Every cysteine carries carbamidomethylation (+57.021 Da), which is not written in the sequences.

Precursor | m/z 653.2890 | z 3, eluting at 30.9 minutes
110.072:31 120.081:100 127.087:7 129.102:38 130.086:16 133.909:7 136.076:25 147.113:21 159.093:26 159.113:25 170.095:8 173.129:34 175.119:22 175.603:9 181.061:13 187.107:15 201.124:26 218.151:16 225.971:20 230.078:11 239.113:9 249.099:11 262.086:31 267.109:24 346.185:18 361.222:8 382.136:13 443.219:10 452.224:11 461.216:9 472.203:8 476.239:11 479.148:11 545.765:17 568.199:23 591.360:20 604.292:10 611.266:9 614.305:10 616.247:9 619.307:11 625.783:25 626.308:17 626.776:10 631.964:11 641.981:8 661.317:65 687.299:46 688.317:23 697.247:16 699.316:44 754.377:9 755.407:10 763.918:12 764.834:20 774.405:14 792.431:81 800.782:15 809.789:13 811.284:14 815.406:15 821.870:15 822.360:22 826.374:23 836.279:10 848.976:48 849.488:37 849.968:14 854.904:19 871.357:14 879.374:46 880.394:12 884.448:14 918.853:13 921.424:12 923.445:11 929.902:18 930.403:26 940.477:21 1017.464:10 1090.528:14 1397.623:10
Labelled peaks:
y1 +R: 175.119
y3 +GN: 346.185
y4 +D: 461.216
y6 +PE: 687.299
y7 +K: 815.406
y10 +AGF: 1090.528
y10++: 545.765
y11++ +C: 625.783
y12 +F: 1397.623
y12++: 699.316
y13++ +M: 764.834
y14++ +N: 821.870
y15++ +D: 879.374
y16++ +T: 929.902
b2 +VT: 201.124
a2: 173.129
imm F: 120.081
y16++ isotope: 930.403
Plausible peptides:
1. VTDNMFCAGFKPEDGNR, secure
Modified residues: only the fixed ones | Explained intensity: 31% | Cleavages seen: 12 of 16 | Observed mass: 1956.845 Da | Residues the ladder does not order: A8-F10, P12-E13, G15-N16

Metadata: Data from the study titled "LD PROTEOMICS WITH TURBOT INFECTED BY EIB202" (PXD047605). Sample from Scophthalmus maximus. The enzyme used for digestion was trypsin. Note that the data were acquired on Q Exactive HF with HCD fragmentation.